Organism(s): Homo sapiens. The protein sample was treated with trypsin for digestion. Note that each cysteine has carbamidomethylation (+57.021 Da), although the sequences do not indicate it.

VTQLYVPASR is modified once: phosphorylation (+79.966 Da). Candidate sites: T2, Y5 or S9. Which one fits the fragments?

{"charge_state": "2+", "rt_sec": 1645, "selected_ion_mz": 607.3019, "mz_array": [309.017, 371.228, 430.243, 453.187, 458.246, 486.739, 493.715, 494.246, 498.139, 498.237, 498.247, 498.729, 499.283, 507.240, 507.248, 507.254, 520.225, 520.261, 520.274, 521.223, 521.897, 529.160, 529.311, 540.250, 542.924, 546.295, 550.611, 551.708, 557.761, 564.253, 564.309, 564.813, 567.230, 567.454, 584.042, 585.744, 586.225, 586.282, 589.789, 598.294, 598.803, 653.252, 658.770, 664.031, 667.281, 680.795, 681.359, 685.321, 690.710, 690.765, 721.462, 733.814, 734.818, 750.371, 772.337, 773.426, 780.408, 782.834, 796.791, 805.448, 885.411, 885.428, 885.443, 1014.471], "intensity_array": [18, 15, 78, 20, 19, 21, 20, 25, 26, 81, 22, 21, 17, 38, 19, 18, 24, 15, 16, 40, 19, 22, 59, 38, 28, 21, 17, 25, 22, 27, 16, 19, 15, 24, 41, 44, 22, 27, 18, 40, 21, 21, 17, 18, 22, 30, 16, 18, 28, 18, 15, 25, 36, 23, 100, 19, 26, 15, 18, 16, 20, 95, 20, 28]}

When tested against y8^2 at 507.248, y6 at 772.337 and y7 at 885.428, the placement at Y5 holds and the placement at T2 does not. Take y4 at 430.243 and y5 at 529.311: this evidence fits Y5 and not S9. The residue carrying it is Y5: VTQLY(+79.97)VPASR.

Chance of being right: 0.99
Ion assignments:
* 772.337 = y6
* 885.428 = y7
* 498.237 = y8-H2O^2
* 430.243 = y4
* 529.311 = y5
* 598.294 = precursor-H2O^2
* 557.761 = y9^2
* 667.281 = b5-H2O
* 498.729 = y8-NH3^2
* 507.248 = y8^2